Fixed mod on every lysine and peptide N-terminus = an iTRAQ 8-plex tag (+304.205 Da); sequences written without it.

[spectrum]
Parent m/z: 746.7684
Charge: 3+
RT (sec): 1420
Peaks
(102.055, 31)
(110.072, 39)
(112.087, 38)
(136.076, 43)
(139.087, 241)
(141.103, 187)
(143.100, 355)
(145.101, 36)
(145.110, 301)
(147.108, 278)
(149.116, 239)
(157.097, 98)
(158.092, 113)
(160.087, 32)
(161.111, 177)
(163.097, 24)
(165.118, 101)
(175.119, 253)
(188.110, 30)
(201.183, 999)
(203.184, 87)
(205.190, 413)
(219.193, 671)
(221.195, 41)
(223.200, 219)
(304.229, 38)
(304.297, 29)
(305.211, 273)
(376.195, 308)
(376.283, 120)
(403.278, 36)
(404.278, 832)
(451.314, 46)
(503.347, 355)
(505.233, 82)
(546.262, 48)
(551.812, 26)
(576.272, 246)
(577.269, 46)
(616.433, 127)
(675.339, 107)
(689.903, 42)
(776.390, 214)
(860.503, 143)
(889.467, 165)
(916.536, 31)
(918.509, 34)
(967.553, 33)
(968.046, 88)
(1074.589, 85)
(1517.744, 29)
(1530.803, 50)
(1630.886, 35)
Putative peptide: VVLEDGKLTVAEGSGR (confident)
PTMs: only the fixed ones
Elemental formula: C83[13C]14H168N26[15N]2O31
Error: -0.3 ppm
Explained intensity: 40%
Bonds covered: 12 of 15
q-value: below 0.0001
Protein match: Dihydropyrimidinase like 4 (A0A3Q1FNV8)
Organism: Acanthochromis polyacanthus
Neutral mass: 2237.283 Da
Residues whose order the peaks leave open: E4-D5, G6-K7, S14-G15
Annotation:
102.06	E immonium
112.09	R-NH3 immonium
158.09	y1-NH3
160.09	y3^2
175.12	y1
305.21	cleaved tag
376.20	y4
376.28	a1
404.28	b1
503.35	b2
505.23	y5
576.27	y6
616.43	b3
675.34	y7
689.90	y11^2
776.39	y8
860.50	b5
889.47	y9

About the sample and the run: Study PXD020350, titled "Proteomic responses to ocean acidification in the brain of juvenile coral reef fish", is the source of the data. Sample species: Acanthochromis polyacanthus. The sample: material: whole brain; time: juvenile, 5 weeks old; extract: protein, tryptic peptides, SCX fractionated; mixed channels: control and elevated CO2 (short-term, long-term, inter-generational) for sensitive and tolerant parental phenotypes. Digestion was done with trypsin. Recorded on Q Exactive HF.